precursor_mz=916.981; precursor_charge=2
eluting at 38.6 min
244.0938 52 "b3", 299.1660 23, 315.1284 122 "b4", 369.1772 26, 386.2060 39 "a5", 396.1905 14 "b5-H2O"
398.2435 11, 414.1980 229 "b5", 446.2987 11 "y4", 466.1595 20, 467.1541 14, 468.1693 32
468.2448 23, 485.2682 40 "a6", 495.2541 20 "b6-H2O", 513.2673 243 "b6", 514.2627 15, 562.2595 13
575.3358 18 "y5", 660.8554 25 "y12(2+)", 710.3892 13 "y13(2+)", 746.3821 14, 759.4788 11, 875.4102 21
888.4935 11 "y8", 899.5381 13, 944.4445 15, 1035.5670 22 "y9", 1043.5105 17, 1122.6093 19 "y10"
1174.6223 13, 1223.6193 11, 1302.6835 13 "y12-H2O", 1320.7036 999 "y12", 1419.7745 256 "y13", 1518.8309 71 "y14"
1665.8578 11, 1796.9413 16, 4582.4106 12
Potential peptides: {"DAGAVVPTSFEALESVIK": "highly likely, 90%"}
Mods: none
Precursor neutral mass: 1831.947 Da
Order not shown by the fragments: D1-G3, P7-T8, E11-L13, S15-K18

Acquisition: Sample conditions: organism: Hordeum vulgare; strain: Golden Promise; material: embryo; extract: phosphopeptide enrichment (HAMMOC, titania). Digestion: trypsin. Run on TripleTOF 5600.